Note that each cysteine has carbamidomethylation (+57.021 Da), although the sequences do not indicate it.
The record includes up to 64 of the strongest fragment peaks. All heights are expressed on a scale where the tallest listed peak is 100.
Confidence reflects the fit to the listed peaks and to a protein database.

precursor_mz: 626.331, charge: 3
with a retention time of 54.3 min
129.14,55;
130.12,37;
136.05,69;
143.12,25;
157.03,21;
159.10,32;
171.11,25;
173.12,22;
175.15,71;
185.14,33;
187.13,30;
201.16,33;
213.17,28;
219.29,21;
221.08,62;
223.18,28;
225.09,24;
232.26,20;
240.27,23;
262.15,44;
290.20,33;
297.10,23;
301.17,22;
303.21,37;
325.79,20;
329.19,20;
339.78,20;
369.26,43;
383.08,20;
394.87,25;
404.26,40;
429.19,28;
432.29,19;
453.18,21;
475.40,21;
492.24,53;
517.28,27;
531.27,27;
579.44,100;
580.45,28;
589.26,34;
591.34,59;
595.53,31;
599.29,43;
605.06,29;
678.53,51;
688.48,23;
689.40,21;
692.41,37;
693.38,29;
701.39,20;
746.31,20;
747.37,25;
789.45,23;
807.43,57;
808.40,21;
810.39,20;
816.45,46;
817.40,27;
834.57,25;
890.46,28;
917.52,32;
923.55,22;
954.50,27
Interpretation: LRVPLVSSAM(ox)DTVTESR
How sure: high, 99%
PTMs: oxidation on M10 | Elemental formula: C78H137N23O28S | From protein: Inosine-5'-monophosphate dehydrogenase (guaB, I7G4D6) | Protein positions: 111-127 | Organism: Mycolicibacterium smegmatis | Order not shown by the fragments: L1-V3, P4-L5, S7-A9, T14-E15
Fragment ions: y1 (175.15), y2 (262.15), y4 (492.24), y5 (591.34), y6 (692.41), y7 (807.43), y7++ (404.26), y8 (954.50), b3 (369.26), b3++ (185.14), b5 (579.44), b5++ (290.20), b6 (678.53), b6++ (339.78), b9 (923.55), y7-H2O (789.45), b8-H2O (834.57), b5 isotope (580.45)

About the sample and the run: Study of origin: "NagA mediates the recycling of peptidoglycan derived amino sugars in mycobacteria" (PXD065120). This one is from Mycolicibacterium smegmatis. Recorded for this sample: material: whole cells; medium: Middlebrook 7H9; time: mid-exponential phase (OD600 0.8); genotype: nagA deletion mutant. Protein cleavage by trypsin. Data were collected on Orbitrap Fusion. Low-resolution MS/MS; allow 0.5 m/z on fragment masses.